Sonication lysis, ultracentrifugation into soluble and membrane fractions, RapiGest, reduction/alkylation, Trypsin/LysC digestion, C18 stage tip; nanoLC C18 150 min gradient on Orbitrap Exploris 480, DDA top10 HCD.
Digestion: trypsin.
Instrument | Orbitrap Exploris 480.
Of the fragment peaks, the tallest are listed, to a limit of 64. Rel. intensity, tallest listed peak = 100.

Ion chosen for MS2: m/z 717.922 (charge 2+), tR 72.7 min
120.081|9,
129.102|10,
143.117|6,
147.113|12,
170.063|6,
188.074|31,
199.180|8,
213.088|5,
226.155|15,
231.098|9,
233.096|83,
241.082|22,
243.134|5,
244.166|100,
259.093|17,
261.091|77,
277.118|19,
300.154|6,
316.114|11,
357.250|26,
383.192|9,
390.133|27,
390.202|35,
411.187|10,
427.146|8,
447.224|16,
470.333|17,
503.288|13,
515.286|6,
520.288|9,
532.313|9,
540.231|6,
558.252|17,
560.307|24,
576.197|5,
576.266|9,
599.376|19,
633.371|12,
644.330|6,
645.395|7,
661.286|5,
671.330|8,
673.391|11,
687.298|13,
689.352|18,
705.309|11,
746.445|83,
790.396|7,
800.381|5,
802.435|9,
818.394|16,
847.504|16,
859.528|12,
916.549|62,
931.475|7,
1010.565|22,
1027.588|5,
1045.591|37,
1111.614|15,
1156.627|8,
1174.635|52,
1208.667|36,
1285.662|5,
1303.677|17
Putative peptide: ILPTYTLLFPTR
Probability: 95%
Modified residues: none
Monoisotopic mass: 1433.8282 Da
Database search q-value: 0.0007
Cleavage: one end was not made by the enzyme
Peak identities:
120.081|9 "imm. F",
129.102|10 "n/a",
143.117|6 "n/a",
147.113|12 "n/a",
170.063|6 "n/a",
188.074|31 "n/a",
199.180|8 "a2+",
213.088|5 "n/a",
226.155|15 "n/a",
231.098|9 "n/a",
233.096|83 "n/a",
241.082|22 "n/a",
243.134|5 "n/a",
244.166|100 "n/a",
259.093|17 "n/a",
261.091|77 "n/a",
277.118|19 "n/a",
300.154|6 "n/a",
316.114|11 "n/a",
357.250|26 "n/a",
383.192|9 "n/a",
390.133|27 "n/a",
390.202|35 "n/a",
411.187|10 "n/a",
427.146|8 "n/a",
447.224|16 "n/a",
470.333|17 "n/a",
503.288|13 "n/a",
515.286|6 "n/a",
520.288|9 "y4+",
532.313|9 "n/a",
540.231|6 "n/a",
558.252|17 "n/a",
560.307|24 "n/a",
576.197|5 "n/a",
576.266|9 "n/a",
599.376|19 "n/a",
633.371|12 "y5+",
644.330|6 "n/a",
645.395|7 "n/a",
661.286|5 "n/a",
671.330|8 "n/a",
673.391|11 "n/a",
687.298|13 "n/a",
689.352|18 "n/a",
705.309|11 "n/a",
746.445|83 "n/a",
790.396|7 "n/a",
800.381|5 "n/a",
802.435|9 "n/a",
818.394|16 "n/a",
847.504|16 "y7+",
859.528|12 "n/a",
916.549|62 "n/a",
931.475|7 "n/a",
1010.565|22 "y8+",
1027.588|5 "n/a",
1045.591|37 "n/a",
1111.614|15 "y9+",
1156.627|8 "n/a",
1174.635|52 "n/a",
1208.667|36 "y10+",
1285.662|5 "n/a",
1303.677|17 "n/a"